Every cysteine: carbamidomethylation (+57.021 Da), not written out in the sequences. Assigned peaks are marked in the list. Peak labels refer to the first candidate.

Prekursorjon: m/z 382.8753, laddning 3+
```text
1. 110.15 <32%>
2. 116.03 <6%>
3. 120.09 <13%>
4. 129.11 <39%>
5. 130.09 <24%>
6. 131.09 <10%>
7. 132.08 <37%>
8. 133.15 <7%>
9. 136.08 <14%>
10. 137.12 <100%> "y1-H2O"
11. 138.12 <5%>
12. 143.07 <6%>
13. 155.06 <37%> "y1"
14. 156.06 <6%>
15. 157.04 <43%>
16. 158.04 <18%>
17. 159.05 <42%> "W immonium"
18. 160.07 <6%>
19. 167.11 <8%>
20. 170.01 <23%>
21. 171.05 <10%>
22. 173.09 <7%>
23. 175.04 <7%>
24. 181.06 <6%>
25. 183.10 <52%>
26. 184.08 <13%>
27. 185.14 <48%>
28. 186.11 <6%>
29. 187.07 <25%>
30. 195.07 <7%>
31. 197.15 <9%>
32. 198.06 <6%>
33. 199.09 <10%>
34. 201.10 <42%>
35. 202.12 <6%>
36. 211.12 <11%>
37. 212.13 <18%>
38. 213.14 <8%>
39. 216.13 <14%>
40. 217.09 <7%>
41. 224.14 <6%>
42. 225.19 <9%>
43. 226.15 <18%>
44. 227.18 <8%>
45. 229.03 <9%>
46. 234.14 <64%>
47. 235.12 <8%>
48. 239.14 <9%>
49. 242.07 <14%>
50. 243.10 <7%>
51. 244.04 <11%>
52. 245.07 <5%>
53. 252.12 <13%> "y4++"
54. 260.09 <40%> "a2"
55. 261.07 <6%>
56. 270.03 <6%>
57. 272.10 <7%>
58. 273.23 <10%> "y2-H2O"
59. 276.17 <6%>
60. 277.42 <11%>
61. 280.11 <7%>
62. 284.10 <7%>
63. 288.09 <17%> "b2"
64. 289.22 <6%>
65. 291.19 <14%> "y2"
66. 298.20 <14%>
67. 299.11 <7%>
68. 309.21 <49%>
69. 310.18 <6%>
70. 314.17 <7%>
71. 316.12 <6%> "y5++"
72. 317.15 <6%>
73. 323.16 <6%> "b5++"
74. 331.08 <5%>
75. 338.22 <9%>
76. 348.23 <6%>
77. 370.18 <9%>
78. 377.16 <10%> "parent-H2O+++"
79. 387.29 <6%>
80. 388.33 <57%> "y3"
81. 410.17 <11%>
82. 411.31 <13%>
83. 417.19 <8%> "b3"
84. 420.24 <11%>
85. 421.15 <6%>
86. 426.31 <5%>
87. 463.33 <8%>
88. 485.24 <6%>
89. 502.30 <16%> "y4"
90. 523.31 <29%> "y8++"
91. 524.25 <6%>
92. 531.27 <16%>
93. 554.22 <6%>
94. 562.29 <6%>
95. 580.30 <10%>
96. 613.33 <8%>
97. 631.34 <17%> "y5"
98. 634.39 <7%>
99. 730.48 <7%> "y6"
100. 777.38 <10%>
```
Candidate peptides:
* TWEVENPK(+8)K(+8) [almost certain, 99%]
Modifications: a heavy SILAC label on K8 and a heavy SILAC label on K9
Chemical formula: C39[13C]12H79N9[15N]4O16
Mass error: -1.0 ppm
Explained intensity: 28%
Bonds covered: 8 of 8
Protein: WD repeat-containing protein 70 (WDR70, Q9NW82)
Taxon: Homo sapiens
Measured neutral mass: 1145.604 Da

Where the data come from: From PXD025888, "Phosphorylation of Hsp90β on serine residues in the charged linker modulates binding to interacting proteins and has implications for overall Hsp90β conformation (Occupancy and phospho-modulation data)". The sample was obtained from Homo sapiens. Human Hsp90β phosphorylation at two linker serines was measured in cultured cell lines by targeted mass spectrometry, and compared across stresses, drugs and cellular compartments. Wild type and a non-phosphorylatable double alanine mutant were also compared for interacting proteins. MS instrument: Orbitrap Fusion. Fragment m/z values are accurate only to about 0.5.